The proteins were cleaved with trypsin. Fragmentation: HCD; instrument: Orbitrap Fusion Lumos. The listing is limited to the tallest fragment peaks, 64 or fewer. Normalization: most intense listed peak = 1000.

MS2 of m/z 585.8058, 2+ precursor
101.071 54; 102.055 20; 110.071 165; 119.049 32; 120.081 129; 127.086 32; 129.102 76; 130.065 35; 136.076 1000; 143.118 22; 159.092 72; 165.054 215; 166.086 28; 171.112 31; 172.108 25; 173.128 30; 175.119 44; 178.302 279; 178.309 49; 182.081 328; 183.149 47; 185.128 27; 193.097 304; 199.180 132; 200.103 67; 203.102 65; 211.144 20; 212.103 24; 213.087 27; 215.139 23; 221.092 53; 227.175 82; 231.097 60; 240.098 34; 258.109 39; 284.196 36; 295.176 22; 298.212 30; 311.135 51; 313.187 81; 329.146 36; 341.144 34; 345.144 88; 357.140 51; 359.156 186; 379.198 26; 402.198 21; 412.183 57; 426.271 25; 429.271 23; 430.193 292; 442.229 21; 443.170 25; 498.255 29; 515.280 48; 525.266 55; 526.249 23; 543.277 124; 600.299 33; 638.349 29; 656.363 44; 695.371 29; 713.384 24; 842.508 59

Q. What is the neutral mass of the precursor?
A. 1169.597 Da. Working: subtract the proton mass 1.00728 from the m/z, then multiply by 2.

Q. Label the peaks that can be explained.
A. y1 = 182.081 | y2 = 345.144 | b2 = 231.097 | b3 = 359.156 | b4 = 430.193 | b5 = 543.277 | b6 = 656.363 | b2-H2O = 213.087 | b3-H2O = 341.144 | b4-H2O = 412.183 | b5-H2O = 525.266 | b5-NH3 = 526.249 | b6-H2O = 638.349 | a2 = 203.102 | a4 = 402.198 | a5 = 515.280 | int IG-CO = 143.118 | int IG = 171.112 | int QA-CO = 172.108 | int AI = 185.128 | int GY-CO = 193.097 | int II-CO = 199.180 | int QA = 200.103 | int GY = 221.092 | int II = 227.175 | int EQ-H2O = 240.098 | int EQ = 258.109 | int IIG = 284.196 | int AII = 298.212 | int EQA-H2O = 311.135 | int QAI = 313.187 | int EQA = 329.146 | int QAII = 426.271 | int EQAI = 442.229 | imm(Q) = 101.071 | imm(E) = 102.055 | imm(Y) = 136.076

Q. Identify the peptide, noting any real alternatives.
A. TEQAIIIGYY
Probability: 0.98

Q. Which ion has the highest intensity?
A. m/z 136.076 is identified as imm(Y), representing the immonium ion of tyrosine.

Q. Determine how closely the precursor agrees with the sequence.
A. The calculated m/z is 585.8057, so the error is +0.2 ppm.

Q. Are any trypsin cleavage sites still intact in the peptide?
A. Count: 0.